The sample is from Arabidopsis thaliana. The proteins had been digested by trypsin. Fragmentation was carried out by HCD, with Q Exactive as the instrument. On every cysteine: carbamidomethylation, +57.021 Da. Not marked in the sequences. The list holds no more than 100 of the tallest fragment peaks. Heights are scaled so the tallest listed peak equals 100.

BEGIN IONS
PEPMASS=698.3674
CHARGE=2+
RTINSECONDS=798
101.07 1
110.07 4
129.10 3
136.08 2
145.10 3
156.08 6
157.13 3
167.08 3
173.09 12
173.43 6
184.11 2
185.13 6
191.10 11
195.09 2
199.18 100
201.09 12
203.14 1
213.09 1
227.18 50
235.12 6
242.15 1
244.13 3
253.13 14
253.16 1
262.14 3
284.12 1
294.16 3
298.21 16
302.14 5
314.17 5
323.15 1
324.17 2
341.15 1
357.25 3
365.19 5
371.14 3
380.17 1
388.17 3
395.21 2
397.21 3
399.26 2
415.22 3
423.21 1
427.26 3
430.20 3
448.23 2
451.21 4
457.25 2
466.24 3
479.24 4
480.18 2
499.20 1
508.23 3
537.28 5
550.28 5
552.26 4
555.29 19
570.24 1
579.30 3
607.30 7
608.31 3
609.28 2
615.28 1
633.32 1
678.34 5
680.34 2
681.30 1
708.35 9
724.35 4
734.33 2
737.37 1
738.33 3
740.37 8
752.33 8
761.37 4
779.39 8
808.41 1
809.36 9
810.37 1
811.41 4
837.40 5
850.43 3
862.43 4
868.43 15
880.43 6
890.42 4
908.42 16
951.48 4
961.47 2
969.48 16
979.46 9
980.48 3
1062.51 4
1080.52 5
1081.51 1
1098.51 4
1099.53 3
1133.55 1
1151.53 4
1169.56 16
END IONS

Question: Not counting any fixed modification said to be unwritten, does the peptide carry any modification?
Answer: Modifications to report: none.

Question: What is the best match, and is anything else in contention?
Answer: IIAETGAGQHGVATA (prob. 99%)

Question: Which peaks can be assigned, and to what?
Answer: 191.10: y2, 262.14: y3, 555.29: y6, 740.37: y8, 811.41: y9, 868.43: y10, 969.48: y11, 1098.51: y12, 1169.56: y13, 227.18: b2, 298.21: b3, 427.26: b4, 173.09: y2-H2O, 244.13: y3-H2O, 537.28: y6-H2O, 1080.52: y12-H2O, 199.18: a2, 399.26: a4, 157.13: int(IA-CO), 185.13: int(IA), 195.09: int(HG), 201.09: int(AE), 284.12: int(AET-H2O), 294.16: int(HGV), 302.14: int(AET), 314.17: int(IAE), 323.15: int(GQH), 365.19: int(HGVA), 380.17: int(GQHG), 415.22: int(IAET), 101.07: Q immonium, 110.07: H immonium

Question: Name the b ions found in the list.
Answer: b2, b3 and b4.

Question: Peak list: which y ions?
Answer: y2, y3, y6, y8, y9, y10, y11, y12 and y13.

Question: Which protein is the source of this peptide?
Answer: Tryptophan synthase beta chain 1, chloroplastic (TSB1, P14671), residues 184 to 198 (not unique: other genes encoding it, 7).